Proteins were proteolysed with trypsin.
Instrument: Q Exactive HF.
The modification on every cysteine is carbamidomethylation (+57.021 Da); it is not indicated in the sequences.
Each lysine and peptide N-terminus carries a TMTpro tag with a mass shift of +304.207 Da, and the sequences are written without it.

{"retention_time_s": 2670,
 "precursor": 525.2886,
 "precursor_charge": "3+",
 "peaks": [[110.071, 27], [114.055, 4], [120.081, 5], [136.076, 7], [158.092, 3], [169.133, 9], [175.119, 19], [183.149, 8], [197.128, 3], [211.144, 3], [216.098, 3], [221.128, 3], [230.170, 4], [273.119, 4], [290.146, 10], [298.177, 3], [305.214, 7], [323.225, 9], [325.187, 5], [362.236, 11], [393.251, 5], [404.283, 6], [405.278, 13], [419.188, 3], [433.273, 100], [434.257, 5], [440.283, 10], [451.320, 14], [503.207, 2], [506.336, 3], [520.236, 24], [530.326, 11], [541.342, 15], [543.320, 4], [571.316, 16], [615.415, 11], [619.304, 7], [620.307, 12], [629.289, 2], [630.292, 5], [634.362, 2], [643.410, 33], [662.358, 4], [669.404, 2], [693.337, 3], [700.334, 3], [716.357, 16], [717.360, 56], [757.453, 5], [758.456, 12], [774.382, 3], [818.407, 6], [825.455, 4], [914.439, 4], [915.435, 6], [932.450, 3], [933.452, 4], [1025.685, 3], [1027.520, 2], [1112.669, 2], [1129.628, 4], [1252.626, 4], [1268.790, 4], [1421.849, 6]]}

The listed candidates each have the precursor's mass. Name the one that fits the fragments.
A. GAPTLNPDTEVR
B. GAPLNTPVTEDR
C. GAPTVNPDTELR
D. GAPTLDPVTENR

GAPLNTPVTEDR (B).

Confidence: high, 99%
Assignments:
mz,ion
158.092,y(1)-NH3
169.133,PV-CO internal
175.119,y(1)
183.149,PL-CO internal
197.128,PV internal
211.144,PL internal
216.098,NT internal
273.119,y(2)-NH3
290.146,y(2)
298.177,TPV internal
305.214,whole tag
325.187,PLN internal
362.236,b(1)
405.278,a(2)
419.188,y(3)
433.273,b(2)
503.207,y(4)-NH3
520.236,y(4)
530.326,b(3)
615.415,a(4)
619.304,y(5)
643.410,b(4)
716.357,y(6)
757.453,b(5)